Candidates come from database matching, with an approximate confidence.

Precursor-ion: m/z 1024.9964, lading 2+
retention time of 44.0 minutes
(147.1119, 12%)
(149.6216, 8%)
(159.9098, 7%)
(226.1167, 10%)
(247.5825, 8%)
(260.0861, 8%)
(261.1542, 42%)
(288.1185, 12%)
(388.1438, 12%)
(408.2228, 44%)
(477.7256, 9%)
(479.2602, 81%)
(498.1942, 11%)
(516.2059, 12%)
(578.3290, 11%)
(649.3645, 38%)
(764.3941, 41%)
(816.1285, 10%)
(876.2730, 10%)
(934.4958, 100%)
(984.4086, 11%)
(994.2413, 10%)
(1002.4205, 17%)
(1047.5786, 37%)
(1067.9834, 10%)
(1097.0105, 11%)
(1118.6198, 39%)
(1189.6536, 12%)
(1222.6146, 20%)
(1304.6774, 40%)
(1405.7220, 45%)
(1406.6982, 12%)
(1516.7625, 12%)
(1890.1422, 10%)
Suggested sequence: AGSGDQQTDAAIGLDAVAFNK
Confidence: confident
Modifications: none; Calculated monoisotopic mass: 2047.9811 Da; Precursor error: -1.4 ppm; Explained intensity: 82%; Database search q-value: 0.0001; Organism: Toxoplasma gondii; Order taken from the database: A1-D5, G13-L14
Fragment assignments:
m/z 147.11: y1+
m/z 260.09: internal SGD
m/z 261.15: y2+
m/z 288.12: internal TDA
m/z 388.14: b5+
m/z 408.22: y3+
m/z 479.26: y4+
m/z 498.19: b6-H2O+
m/z 516.21: b6+
m/z 578.33: y5+
m/z 649.36: y6+
m/z 764.39: y7+
m/z 934.50: y9+
m/z 984.41: b11-H2O+
m/z 1002.42: b11+
m/z 1047.58: y10+
m/z 1118.62: y11+
m/z 1189.65: y12+
m/z 1304.68: y13+
m/z 1405.72: y14+
m/z 1516.76: y15-NH3+

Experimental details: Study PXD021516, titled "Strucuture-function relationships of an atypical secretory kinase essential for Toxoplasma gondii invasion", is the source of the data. Organism of origin: Toxoplasma gondii GT1. Digestion protease: trypsin. The data come from Q Exactive Plus.